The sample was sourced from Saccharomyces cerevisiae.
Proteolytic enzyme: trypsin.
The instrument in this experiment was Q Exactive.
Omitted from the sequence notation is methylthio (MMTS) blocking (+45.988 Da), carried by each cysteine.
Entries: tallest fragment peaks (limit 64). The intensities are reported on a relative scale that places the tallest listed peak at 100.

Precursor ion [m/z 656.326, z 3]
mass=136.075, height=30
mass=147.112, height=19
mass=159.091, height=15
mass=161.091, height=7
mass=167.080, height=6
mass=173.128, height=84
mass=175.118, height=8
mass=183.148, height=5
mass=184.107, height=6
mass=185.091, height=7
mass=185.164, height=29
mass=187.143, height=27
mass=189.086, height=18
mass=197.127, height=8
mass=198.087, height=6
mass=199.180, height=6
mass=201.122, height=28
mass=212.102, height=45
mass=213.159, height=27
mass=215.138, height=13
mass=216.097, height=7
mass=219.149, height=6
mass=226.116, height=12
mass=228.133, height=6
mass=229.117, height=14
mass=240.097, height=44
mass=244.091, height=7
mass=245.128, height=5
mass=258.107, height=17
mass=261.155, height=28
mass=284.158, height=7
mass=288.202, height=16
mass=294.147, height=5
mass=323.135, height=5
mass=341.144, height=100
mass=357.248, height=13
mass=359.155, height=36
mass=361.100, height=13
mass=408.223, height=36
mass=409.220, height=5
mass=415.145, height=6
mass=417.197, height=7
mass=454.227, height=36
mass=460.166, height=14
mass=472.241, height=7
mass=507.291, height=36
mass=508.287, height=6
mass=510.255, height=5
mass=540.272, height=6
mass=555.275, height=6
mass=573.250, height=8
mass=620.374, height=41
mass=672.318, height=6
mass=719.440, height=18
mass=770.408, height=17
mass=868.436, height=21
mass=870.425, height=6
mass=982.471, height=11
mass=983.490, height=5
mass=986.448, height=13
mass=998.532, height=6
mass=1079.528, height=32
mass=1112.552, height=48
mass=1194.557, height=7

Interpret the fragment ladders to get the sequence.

The precursor ion (m/z 656.326, charge 3+) has a neutral mass of 1965.956 Da.

y series, C-terminal residue first, counted from water plus a proton (19.018):
y1 147.112: +128.094 = K
y2 261.155: +114.043 = N
y3 408.223: +147.068 = F
y4 507.291: +99.068 = V
y5 620.374: +113.083 = L/I
y6 719.440: +99.066 = V
y7 868.436: +148.996 = C(+45.99)
y8 982.471: +114.035 = N
y9 1079.528: +97.057 = P
y10 1194.557: +115.029 = D
Last y ion to whole peptide (MH+): 772.41 = a gap of unknown composition

b series (read from the N-terminus; start 1.007, a proton):
b2 258.107: +257.100 = a gap that could be A + W, or E + Q
b3 359.155: +101.048 = T
b4 472.241: +113.086 = L/I

From b 472.241, y 1194.557 and the neutral mass: 301.17 = a gap of unknown composition

Result: <gap 257.100>TL<gap 301.17>DPNCVLVFNK, incomplete where a mass is shown. Leu and Ile weigh the same, so both are written L.

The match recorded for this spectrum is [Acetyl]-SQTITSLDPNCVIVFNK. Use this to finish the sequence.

- [Acetyl]-SQ: calculated 257.101, observed 257.100
- TSL: calculated 301.164, observed 301.17
Calculated mass 1965.954 Da; observed 1965.956 Da.

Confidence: secure
Ions assigned:
- y1 +K, 147.11
- y2 +N, 261.16
- y3 +F, 408.22
- y4 +V, 507.29
- y5 +I, 620.37
- y6 +V, 719.44
- y7 +C, 868.44
- y8 +N, 982.47
- y9 +P, 1079.53
- y9^2+, 540.27
- y10 +D, 1194.56
- b2 +[Acetyl]-SQ, 258.11
- b3 +T, 359.16
- b4 +I, 472.24
- b2-18, 240.10
- b3-18, 341.14
- b4-18, 454.23
- b5-18, 555.28
- b8-18, 870.43
- internal TS-28, 161.09
- internal SL-28, 173.13
- internal PN-28, 184.11
- internal VI-28, 185.16
- internal TI-28, 187.14
- internal TS, 189.09
- internal TI-18, 197.13
- internal SL, 201.12
- internal PN, 212.10
- internal VI, 213.16
- internal TI, 215.14
- internal LD, 229.12
- internal PNC, 361.10
- internal TSLD, 417.20
- internal PNCV, 460.17
- internal PNCVI, 573.25
- internal PNCVIV, 672.32